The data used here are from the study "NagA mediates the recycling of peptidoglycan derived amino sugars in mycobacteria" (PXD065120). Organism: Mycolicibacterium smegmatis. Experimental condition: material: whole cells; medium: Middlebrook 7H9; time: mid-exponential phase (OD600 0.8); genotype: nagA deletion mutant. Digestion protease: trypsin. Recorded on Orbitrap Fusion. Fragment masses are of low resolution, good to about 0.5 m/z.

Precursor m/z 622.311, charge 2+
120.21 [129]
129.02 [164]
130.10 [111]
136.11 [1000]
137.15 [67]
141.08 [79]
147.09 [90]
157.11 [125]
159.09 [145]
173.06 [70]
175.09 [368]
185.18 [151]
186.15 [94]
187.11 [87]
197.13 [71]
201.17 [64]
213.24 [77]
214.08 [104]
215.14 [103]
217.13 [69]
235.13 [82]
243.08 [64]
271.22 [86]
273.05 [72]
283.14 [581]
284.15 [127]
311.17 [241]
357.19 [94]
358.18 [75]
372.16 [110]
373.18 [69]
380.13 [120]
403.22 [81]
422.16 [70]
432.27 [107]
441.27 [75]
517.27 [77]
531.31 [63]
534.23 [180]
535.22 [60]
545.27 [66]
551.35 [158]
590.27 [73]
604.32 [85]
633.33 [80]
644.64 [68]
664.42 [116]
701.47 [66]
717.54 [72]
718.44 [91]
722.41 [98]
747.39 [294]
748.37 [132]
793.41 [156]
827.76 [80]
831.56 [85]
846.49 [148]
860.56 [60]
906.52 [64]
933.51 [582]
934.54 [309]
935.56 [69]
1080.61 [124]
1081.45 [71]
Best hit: YFSVNVMLDR (99%)
Mods: none | Elemental formula: C56H86N14O16S | Monoisotopic mass: 1242.6067 Da | Backbone bonds with an ion: 8 of 9 | Protein match: Tyrosine--tRNA ligase (tyrS, A0QYR4) | Position in protein: 150-159 | Species: Mycolicibacterium smegmatis | Precursor neutral mass: 1242.607 Da
Fragment ions:
120.21 [129] "imm F"
129.02 [164] "n/a"
130.10 [111] "n/a"
136.11 [1000] "n/a"
137.15 [67] "n/a"
141.08 [79] "n/a"
147.09 [90] "n/a"
157.11 [125] "y1-H2O"
159.09 [145] "n/a"
173.06 [70] "n/a"
175.09 [368] "y1"
185.18 [151] "n/a"
186.15 [94] "n/a"
187.11 [87] "n/a"
197.13 [71] "n/a"
201.17 [64] "n/a"
213.24 [77] "n/a"
214.08 [104] "n/a"
215.14 [103] "n/a"
217.13 [69] "n/a"
235.13 [82] "n/a"
243.08 [64] "n/a"
271.22 [86] "n/a"
273.05 [72] "y2-NH3"
283.14 [581] "a2"
284.15 [127] "n/a"
311.17 [241] "b2"
357.19 [94] "n/a"
358.18 [75] "n/a"
372.16 [110] "n/a"
373.18 [69] "n/a"
380.13 [120] "b3-H2O"
403.22 [81] "y3"
422.16 [70] "n/a"
432.27 [107] "n/a"
441.27 [75] "n/a"
517.27 [77] "y4-NH3"
531.31 [63] "n/a"
534.23 [180] "y4"
535.22 [60] "y4 M+1"
545.27 [66] "n/a"
551.35 [158] "n/a"
590.27 [73] "n/a"
604.32 [85] "n/a"
633.33 [80] "y5"
644.64 [68] "n/a"
664.42 [116] "n/a"
701.47 [66] "n/a"
717.54 [72] "n/a"
718.44 [91] "n/a"
722.41 [98] "n/a"
747.39 [294] "y6"
748.37 [132] "y6 M+1"
793.41 [156] "n/a"
827.76 [80] "n/a"
831.56 [85] "n/a"
846.49 [148] "y7"
860.56 [60] "n/a"
906.52 [64] "n/a"
933.51 [582] "y8"
934.54 [309] "y8 M+1"
935.56 [69] "n/a"
1080.61 [124] "y9"
1081.45 [71] "y9 M+1"